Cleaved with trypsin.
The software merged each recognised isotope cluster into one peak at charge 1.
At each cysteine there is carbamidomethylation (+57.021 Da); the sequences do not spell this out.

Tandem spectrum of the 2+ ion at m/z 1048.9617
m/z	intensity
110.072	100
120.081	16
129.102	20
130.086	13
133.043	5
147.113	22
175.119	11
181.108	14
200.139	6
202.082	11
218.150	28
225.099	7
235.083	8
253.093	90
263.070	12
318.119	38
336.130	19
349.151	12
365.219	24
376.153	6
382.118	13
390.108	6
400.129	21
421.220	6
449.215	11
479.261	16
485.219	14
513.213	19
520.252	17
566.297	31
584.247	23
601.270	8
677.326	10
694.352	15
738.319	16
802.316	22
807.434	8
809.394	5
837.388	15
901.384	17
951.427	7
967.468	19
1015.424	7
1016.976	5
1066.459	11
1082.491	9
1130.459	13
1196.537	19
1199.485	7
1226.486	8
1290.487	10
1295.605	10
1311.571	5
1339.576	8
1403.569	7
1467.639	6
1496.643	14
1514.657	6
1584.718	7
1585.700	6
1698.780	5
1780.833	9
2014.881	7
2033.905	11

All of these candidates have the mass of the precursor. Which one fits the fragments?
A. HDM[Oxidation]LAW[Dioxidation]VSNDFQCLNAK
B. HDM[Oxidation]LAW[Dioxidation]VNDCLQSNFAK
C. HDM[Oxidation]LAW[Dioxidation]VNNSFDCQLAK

Choice B (HDM[Oxidation]LAW[Dioxidation]VNDCLQSNFAK).

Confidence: highly likely, 90%
Matched peaks:
110.07  immonium H
120.08  immonium F
129.10  y1-H2O
130.09  y1-NH3
133.04  immonium C(cam)
147.11  y1
200.14  y2-H2O
202.08  int. SN
218.15  y2
225.10  a2
235.08  b2-H2O
253.09  b2
263.07  int. DM[Oxidation]
336.13  b3-CH4SO
349.15  int. SNF
365.22  y3
376.15  int. DM[Oxidation]L
382.12  b3-H2O
390.11  int. NDC
400.13  b3
449.22  b4-CH4SO
479.26  y4
485.22  a4
513.21  b4
520.25  b5-CH4SO
566.30  y5
584.25  b5
677.33  y6-NH3
694.35  y6
738.32  b6-CH4SO
802.32  b6
807.43  y7
837.39  b7-CH4SO
901.38  b7
951.43  b8-CH4SO
967.47  y8
1015.42  b8
1016.98  precursor-CH4SO++
1066.46  b9-CH4SO
1082.49  y9
1130.46  b9
1196.54  y10
1226.49  b10-CH4SO
1290.49  b10
1295.61  y11
1339.58  b11-CH4SO
1403.57  b11
1467.64  b12-CH4SO
1496.64  y12-NH3
1584.72  y13
1585.70  y13 isotope
1780.83  y15-CH4SO